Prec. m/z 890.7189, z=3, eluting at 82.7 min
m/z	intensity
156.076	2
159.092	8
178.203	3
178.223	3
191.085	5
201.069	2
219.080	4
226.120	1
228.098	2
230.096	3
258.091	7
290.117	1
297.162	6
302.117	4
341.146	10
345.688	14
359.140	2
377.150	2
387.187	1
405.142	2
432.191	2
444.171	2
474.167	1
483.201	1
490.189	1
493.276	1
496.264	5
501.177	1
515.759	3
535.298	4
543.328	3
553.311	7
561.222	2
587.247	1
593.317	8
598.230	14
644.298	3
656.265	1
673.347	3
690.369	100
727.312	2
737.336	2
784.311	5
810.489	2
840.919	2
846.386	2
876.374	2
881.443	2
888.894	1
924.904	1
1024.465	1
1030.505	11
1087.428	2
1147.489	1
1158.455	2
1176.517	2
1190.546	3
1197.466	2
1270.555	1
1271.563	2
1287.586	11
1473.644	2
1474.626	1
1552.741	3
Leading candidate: MSTGMDSLASTDWPC[+57.0215]PQDPPPSRH
Assignment confidence: near certain, 99%
Alternative assignments: none found
Elemental formula: C111H168N32O39S3
Monoisotopic mass: 2669.1309 Da
Bond coverage: 12 of 23
Protein: Complement C3 (LOC714514, A0A5F7ZKP5)
Protein positions: 738-761
Species: Macaca mulatta
Measured neutral mass: 2669.135 Da
Ions assigned:
156.076	2	y1
159.092	8	immonium W
178.203	3	?
178.223	3	?
191.085	5	a2
201.069	2	b2-H2O
219.080	4	b2
226.120	1	internal PQ
228.098	2	?
230.096	3	internal PC[+57.0215]-CO
258.091	7	internal PC[+57.0215]
290.117	1	internal TGM
297.162	6	y5^2
302.117	4	b3-H2O
341.146	10	internal PQD
345.688	14	y6^2
359.140	2	b4-H2O
377.150	2	b4
387.187	1	internal DSLA
405.142	2	internal TGMD
432.191	2	?
444.171	2	internal WPC[+57.0215]
474.167	1	?
483.201	1	internal PC[+57.0215]PQ
490.189	1	?
493.276	1	?
496.264	5	y4
501.177	1	internal C[+57.0215]PQD
515.759	3	y9^2
535.298	4	internal PPPSR
543.328	3	?
553.311	7	?
561.222	2	?
587.247	1	?
593.317	8	y5
598.230	14	internal PC[+57.0215]PQD
644.298	3	y11^2
656.265	1	?
673.347	3	y6-NH3
690.369	100	y6
727.312	2	?
737.336	2	y12^2
784.311	5	?
810.489	2	?
840.919	2	?
846.386	2	?
876.374	2	?
881.443	2	?
888.894	1	y15^2
924.904	1	?
1024.465	1	y18^2
1030.505	11	y9
1087.428	2	?
1147.489	1	y20^2
1158.455	2	?
1176.517	2	?
1190.546	3	y10
1197.466	2	b12
1270.555	1	y11-NH3
1271.563	2	y11-NH3 iso1
1287.586	11	y11
1473.644	2	?
1474.626	1	?
1552.741	3	?

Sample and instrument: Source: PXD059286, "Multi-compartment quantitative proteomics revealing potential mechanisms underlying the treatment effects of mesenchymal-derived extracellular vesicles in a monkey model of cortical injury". The sample was obtained from Macaca mulatta. Peptides were generated by digestion with trypsin. MS2 spectra: HCD, acquired on Orbitrap Fusion Lumos.